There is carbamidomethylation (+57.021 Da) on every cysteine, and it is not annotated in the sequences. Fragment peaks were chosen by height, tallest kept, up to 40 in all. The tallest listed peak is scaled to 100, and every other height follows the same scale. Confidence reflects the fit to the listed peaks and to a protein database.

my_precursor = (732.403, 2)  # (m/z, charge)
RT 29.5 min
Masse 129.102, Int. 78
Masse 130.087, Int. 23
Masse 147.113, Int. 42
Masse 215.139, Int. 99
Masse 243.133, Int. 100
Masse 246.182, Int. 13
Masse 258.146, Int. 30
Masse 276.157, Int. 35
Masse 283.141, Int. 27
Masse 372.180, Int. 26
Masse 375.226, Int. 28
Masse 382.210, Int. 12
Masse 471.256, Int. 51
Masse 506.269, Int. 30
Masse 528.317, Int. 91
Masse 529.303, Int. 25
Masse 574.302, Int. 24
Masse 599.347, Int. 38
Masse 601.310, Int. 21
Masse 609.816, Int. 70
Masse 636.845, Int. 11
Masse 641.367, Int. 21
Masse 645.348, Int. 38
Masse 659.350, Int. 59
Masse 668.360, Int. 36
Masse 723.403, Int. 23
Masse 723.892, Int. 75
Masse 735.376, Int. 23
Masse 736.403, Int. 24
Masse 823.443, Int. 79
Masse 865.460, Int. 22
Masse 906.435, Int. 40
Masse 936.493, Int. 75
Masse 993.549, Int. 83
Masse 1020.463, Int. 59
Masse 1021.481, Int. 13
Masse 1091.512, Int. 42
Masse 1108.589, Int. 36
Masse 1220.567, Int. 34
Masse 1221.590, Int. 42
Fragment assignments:
147.113 → y1+ +K
246.182 → y2+ +V
528.317 → y5+ +PNA
599.347 → y6+ +A
736.403 → y7+ +H
823.443 → y8+ +S
993.549 → y10+ +GI
1108.589 → y11+ +D
668.360 → y13++ +NL
471.256 → b4+
641.367 → b6+ +GI
865.460 → b8+ +SH
936.493 → b9+ +A
574.302 → b11++ +PN
609.816 → b12++ +A
659.350 → b13++ +V
129.102 → y1-H2O+
130.087 → y1-NH3+
601.310 → b12-NH3++
723.403 → precursor-H2O++
723.892 → precursor-NH3++
258.146 → int GIS
283.141 → int APN
382.210 → int PNAV
Proposed sequence: KNLDGISHAPNAVK [99%]
Mods: none | Formula: C63H106N20O20 | Intensity explained: 62% | Cleavages seen: 10 of 13 | Protein: Gamma-glutamyl hydrolase (GGH, Q92820) | Residues: 253-266 | Protein's organism: Homo sapiens

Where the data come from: Organism of origin: Homo sapiens. Fragmentation was carried out by HCD.